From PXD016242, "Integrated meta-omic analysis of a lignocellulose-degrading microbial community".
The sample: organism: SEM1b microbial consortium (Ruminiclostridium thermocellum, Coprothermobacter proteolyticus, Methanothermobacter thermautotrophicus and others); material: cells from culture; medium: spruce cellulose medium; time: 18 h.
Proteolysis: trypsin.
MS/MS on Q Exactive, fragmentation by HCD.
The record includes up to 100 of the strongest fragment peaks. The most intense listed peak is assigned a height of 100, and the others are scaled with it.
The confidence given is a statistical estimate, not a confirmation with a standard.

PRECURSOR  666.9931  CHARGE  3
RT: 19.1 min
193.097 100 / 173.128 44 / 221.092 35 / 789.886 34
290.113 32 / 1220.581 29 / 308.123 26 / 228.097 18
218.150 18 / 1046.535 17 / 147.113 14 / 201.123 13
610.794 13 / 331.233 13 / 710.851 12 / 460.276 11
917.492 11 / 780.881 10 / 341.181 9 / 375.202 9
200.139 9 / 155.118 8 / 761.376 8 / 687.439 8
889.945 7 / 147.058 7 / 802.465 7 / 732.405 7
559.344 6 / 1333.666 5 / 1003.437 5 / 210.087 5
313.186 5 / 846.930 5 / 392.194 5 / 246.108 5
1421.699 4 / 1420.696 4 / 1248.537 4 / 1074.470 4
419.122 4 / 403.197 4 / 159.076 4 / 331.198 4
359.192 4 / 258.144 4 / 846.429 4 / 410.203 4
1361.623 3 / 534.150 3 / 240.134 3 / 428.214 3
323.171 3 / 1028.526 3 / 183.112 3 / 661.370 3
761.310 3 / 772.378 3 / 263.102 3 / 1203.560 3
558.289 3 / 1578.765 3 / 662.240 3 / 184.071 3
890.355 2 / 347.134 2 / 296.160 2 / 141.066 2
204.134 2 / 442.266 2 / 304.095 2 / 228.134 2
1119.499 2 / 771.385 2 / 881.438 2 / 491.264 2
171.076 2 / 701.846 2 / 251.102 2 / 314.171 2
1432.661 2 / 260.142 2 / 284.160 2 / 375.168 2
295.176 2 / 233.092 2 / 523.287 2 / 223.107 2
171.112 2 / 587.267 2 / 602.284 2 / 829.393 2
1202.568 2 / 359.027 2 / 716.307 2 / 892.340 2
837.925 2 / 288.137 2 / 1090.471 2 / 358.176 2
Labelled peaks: a2 193.097, b2 221.092, y14^2 789.886, b3-H2O 290.113, y10 1220.581, b3 308.123, int(GTS-H2O) 228.097, y2 218.150, y9 1046.535, y1 147.113, y2-NH3 201.123, y10^2 610.794, y3 331.233, y12^2 710.851, y4 460.276, y8 917.492, y14-H2O^2 780.881, y2-H2O 200.139, y13^2 761.376, y6 687.439, y16^2 889.945, y7 802.465, y5 559.344, y11 1333.666, y15^2 iso1 846.930, int(GTS) 246.108, y12 iso1 1421.699, y12 1420.696, int(C[Propionamide]ED) 419.122, b4-H2O 403.197, int(GT) 159.076, int(SIGT) 359.192, int(SIG) 258.144, y15^2 846.429, int(C[Propionamide]EDD) 534.150, int(SIG-H2O) 240.134, y9-H2O 1028.526, y10-NH3 1203.560, y14 1578.765, int(ELA-H2O) 296.160, int(GT-H2O) 141.066, y4-H2O 442.266, int(C[Propionamide]E) 304.095, y16-NH3^2 881.438, y12-H2O^2 701.846, int(YS) 251.102, int(ELA) 314.171, int(LC[Propionamide]-CO) 260.142, int(SLC[Propionamide]) 375.168, int(YS-H2O) 233.092, int(YS-CO) 223.107, int(IG) 171.112, y10-NH3^2 602.284, y10-H2O 1202.568, int(LC[Propionamide]) 288.137
Assignment: GYSIGTSLC[Propionamide]EDDKVELAK
Conf.: strong, 90%
Other possibilities: -
Modifications: propionamide on C9 | Calculated monoisotopic mass: 1997.9616 Da | Bond coverage: 16 of 17 | Protein: Phosphoglycerate kinase (pgk, A3DBQ0) | Protein positions: 234-251 | Species: Acetivibrio thermocellus | Neutral mass: 1997.957 Da